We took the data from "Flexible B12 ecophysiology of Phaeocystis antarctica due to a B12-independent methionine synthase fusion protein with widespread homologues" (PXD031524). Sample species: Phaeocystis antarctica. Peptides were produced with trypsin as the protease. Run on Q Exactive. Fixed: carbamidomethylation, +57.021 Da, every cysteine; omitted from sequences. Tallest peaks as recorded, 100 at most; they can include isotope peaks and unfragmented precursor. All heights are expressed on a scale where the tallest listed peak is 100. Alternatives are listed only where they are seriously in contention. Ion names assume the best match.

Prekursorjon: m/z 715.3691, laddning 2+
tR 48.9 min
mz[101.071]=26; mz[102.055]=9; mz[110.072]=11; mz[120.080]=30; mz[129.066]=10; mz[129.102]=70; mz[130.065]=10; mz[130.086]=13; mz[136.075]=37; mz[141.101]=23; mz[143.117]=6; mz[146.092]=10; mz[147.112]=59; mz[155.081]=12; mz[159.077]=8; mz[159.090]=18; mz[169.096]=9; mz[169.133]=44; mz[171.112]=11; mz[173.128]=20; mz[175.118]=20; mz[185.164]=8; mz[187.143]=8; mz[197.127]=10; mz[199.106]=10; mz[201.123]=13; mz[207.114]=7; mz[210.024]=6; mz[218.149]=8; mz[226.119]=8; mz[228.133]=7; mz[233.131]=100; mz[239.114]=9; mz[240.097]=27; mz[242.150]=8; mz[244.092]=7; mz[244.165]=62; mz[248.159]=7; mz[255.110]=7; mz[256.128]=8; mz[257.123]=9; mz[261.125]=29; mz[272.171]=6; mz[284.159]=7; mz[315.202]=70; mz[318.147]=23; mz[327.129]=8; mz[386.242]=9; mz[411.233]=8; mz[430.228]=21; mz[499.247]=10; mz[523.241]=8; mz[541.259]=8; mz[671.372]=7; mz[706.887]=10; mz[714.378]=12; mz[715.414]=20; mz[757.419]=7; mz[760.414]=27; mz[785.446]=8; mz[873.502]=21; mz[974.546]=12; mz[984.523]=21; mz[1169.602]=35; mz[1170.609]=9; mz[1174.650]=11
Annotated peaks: 147.112 [y1] | 218.149 [y2] | 315.202 [y3] | 430.228 [y4] | 671.372 [y6] | 984.523 [y9] | 1169.602 [y11] | 261.125 [b2] | 318.147 [b3] | 129.102 [y1-H2O] | 130.086 [y1-NH3] | 201.123 [y2-NH3] | 541.259 [y5-NH3] | 197.127 [b2-CH4SO] | 233.131 [a2] | 257.123 [internal GQA] | 101.071 [Imm-Q] | 102.055 [Imm-E] | 1170.609 [y11 M+1]
Best candidate: M[Oxidation]IGQAELLQDPAK
Confidence in the match: firm
Theoretical neutral mass: 1428.7283 Da; Share of listed intensity explained: 45%; Bonds covered: 8 of 12; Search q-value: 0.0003; Organism: Phaeocystis antarctica; Stretches of unproven order: M1-I2, A5-L7, L8-Q9